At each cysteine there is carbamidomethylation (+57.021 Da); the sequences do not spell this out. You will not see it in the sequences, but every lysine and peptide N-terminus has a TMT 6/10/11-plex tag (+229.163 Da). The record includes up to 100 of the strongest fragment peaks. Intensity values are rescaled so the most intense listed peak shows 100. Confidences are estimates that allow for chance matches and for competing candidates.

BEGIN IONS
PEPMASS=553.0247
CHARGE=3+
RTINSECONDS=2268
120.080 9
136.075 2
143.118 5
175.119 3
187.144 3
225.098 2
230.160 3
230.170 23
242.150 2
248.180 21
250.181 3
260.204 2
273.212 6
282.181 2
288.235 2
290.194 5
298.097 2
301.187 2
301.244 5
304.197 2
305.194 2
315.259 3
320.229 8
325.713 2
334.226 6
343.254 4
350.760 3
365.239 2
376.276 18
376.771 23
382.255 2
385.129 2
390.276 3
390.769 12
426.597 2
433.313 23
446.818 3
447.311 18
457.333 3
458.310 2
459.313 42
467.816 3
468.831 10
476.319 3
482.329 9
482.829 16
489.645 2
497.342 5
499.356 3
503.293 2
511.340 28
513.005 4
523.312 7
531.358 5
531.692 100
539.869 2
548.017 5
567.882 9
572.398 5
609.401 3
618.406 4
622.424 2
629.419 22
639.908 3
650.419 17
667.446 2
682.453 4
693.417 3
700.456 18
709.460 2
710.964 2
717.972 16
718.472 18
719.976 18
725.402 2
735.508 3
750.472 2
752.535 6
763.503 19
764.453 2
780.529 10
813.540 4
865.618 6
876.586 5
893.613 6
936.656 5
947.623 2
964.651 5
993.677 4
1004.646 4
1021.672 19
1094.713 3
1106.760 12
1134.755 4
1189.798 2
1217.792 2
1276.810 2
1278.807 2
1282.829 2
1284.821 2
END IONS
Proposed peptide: LRPALLAGIM(+15.99)K
Probability: 99%
Modified residues: oxidation on M10
Precursor mass error: -0.2 ppm
Matched intensity: 65%
Cleavages seen: 9 of 10
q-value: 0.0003
Taxon: Rattus norvegicus
Measured neutral mass: 1656.052 Da
Labelled peaks: y1 376.276, y2 523.312, y4 693.417, y5 764.453, b1 343.254, b2 499.356, b2(2+) 250.181, b4 667.446, b4(2+) 334.226, b5 780.529, b5(2+) 390.769, b6 893.613, b6(2+) 447.311, b7 964.651, b7(2+) 482.829, b8 1021.672, b8(2+) 511.340, b9 1134.755, b9(2+) 567.882, y2-64 459.313, y3-64 572.398, y4-64 629.419, y5-64 700.456, y6-64 813.540, y9-64 1094.713, b2-17 482.329, b3-17(2+) 290.194, b4-17 650.419, b4-17(2+) 325.713, b5-17 763.503, b5-17(2+) 382.255, b6-17 876.586, b7-17 947.623, b8-17 1004.646, b10-64 1217.792, a1 315.259, a5 752.535, a6 865.618, a7 936.656, a8 993.677, a9 1106.760, precursor-64(3+) 531.692, LAG internal 242.150, PAL internal 282.181, tag ion 230.170

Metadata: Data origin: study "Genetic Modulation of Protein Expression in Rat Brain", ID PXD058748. Organism: Rattus norvegicus. Protein digestion was performed with trypsin. The measurements used Orbitrap Fusion as the mass spectrometer and HCD for fragmentation.